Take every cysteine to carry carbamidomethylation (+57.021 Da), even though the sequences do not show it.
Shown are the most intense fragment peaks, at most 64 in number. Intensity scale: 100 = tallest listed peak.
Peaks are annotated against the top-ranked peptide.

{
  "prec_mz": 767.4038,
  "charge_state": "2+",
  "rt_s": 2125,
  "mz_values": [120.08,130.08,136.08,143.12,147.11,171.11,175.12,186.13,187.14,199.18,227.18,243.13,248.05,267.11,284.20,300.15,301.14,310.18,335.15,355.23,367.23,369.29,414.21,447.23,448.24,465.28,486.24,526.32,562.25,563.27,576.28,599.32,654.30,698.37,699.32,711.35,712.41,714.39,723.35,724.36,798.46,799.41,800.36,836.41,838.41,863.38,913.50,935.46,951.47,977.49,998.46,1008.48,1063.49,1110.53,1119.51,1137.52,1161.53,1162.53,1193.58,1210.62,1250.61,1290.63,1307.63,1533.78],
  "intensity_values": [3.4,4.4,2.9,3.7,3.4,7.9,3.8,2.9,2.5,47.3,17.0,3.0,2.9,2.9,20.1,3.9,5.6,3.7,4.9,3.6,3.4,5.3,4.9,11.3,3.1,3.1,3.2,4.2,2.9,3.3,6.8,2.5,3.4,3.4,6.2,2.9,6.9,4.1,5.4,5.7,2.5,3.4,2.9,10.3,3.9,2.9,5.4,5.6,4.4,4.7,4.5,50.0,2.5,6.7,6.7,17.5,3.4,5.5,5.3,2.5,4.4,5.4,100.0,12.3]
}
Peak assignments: y1 +K 147.11 | y2 +Y 310.18 | y3 +H 447.23 | y4 +E 576.28 | y5 +F 723.35 | y6 +L 836.41 | y7 +D 951.47 | y8 +G 1008.48 | y9 +E 1137.52 | y10 +L 1250.61 | y11 +G 1307.63 | y11²⁺ 654.30 | b2 +LI 227.18 | b3 +G 284.20 | b5 +LE 526.32 | b7 +GD 698.37 | y9-H2O 1119.51 | a2 199.18 | int(IG) 171.11 | int(LE) 243.13 | int(GLE) 300.15 | immonium F 120.08 | immonium Y 136.08
Peptide matches:
  LIGLEGDLFEHYK - secure, 99%
Mods: none | Explained intensity: 66% | Cleavages seen: 11 of 12 | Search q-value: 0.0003 | Order taken from the database: none

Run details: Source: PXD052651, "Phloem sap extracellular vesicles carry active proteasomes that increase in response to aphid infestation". The sample derives from Cucumis melo var. momordica. The sample: material: phloem sap extracellular vesicles. Digested with trypsin. Source instrument: TripleTOF 5600.